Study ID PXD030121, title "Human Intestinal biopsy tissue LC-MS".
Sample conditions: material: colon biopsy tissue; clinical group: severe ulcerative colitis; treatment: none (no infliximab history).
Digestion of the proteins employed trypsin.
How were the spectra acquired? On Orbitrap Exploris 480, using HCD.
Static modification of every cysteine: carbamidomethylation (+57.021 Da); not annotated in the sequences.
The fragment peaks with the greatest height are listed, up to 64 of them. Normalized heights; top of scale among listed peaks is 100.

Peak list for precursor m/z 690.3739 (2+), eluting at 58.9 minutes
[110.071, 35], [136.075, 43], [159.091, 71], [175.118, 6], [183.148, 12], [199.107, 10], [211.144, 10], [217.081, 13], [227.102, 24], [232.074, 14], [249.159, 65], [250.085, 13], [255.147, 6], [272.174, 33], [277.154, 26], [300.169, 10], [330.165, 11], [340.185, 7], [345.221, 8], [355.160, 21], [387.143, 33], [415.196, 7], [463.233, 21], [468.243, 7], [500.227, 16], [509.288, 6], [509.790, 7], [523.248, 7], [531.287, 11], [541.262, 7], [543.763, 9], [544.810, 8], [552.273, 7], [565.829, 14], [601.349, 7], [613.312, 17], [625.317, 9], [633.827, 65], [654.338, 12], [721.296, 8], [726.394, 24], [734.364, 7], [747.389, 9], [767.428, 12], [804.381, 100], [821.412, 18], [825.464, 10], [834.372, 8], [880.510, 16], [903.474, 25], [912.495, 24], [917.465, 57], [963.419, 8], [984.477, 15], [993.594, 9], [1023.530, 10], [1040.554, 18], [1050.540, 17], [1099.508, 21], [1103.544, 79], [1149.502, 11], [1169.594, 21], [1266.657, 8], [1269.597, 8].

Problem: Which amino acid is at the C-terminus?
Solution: C, cysteine.

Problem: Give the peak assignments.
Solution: 250.085 = y(2) +AC; 387.143 = y(3) +H; 500.227 = y(4) +L; 613.312 = y(5) +L; 726.394 = y(6) +L; 825.464 = y(7) +V; 912.495 = y(8) +S; 1040.554 = y(9) +Q; 1169.594 = y(10) +E; 1266.657 = y(11) +P; 633.827 = y(11)++; 211.144 = b(2) +IP; 340.185 = b(3) +E; 468.243 = b(4) +Q; 654.338 = b(6) +SV; 767.428 = b(7) +L; 880.510 = b(8) +L; 993.594 = b(9) +L; 565.829 = b(10)++ +H; 601.349 = b(11)++ +A; 232.074 = y(2)-H2O; 1023.530 = y(9)-NH3; 625.317 = y(11)-NH3++; 183.148 = a(2); 355.160 = int(PEQ); 541.262 = int(PEQSV); 110.071 = immonium H

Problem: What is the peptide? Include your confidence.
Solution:
1. IPEQSVLLLHAC - highly likely

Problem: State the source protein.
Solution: Aspartate aminotransferase, mitochondrial (GOT2, P00505), residues 201 to 212.

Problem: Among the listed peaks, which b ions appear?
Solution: b2, b3, b4, b6, b7, b8, b9, b10 and b11.